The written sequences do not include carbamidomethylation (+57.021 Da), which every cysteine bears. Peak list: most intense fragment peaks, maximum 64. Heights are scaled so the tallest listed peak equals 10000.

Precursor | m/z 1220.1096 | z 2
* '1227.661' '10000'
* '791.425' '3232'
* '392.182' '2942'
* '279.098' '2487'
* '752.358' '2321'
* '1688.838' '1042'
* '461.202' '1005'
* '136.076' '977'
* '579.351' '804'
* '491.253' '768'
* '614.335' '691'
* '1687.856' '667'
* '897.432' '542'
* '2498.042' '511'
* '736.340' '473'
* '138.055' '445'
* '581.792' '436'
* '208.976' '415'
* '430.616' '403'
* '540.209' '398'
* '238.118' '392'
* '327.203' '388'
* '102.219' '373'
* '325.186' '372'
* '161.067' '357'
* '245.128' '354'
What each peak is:
y5	579.351
y7 +PD	791.425
y11	1227.661
y11^2+	614.335
y15	1687.856
b2 +DY	279.098
b3 +I	392.182
b4 +V	491.253
b6 +NF	752.358
int FP	245.128
int IVN	327.203
int PFSE	461.202
immonium Y	136.076
Suggested sequence: DYIVNFPFSEPPELPDGYIVK [0.90]
Molecular formula: C117H167N23O34 | Calculated mass: 2438.2046 Da | Protein: ATP-binding cassette protein, putative (Tb10.329.0040, Q389P2) | Precursor neutral mass: 2438.205 Da | Order taken from the database: D1-Y2, N5-F6, P7-E10, P11-L14, P15-D16, G17-K21

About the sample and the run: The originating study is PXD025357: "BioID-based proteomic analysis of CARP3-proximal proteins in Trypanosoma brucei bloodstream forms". Sample organism: Trypanosoma brucei. Sample conditions: material: cells; time: bloodstream form. Proteins were proteolysed with trypsin. These spectra were measured on Q Exactive. Charge deconvolution was applied to those fragments whose charge was readable.